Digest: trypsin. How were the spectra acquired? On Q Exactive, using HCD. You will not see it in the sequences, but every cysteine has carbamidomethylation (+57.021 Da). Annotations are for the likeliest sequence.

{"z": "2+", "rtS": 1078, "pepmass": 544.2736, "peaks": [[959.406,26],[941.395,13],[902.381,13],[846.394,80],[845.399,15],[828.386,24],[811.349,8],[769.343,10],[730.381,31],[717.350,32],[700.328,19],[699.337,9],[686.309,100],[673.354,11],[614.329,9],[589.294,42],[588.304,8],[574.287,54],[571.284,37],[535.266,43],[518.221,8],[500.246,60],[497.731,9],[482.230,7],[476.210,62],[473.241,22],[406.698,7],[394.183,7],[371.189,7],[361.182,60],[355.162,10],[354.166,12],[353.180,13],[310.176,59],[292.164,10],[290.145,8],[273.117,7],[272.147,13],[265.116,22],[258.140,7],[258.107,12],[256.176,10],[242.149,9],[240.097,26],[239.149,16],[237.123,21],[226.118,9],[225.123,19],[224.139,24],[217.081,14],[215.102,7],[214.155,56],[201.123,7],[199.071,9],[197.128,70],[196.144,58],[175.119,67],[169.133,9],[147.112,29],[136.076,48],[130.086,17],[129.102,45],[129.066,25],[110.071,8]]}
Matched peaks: {"y1": 175.119, "y2": 290.145, "y3": 361.182, "y4": 476.210, "y5": 589.294, "y6": 717.350, "y7": 846.394, "b2": 242.149, "b3": 371.189, "y2-NH3": 273.117, "y5-H2O": 571.284, "y6-H2O": 699.337, "y6-NH3": 700.328, "y7-H2O": 828.386, "b2-H2O": 224.139, "b2-NH3": 225.123, "b3-H2O": 353.180, "b3-NH3": 354.166, "a2": 214.155, "precursor-H2O(2+)": 535.266}
Best hit: QIEQLDADR
How sure: 99%
Mods: none | Chemical formula: C44H74N14O18 | Backbone bonds with an ion: 7 of 8 | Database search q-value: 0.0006 | Observed mass: 1086.533 Da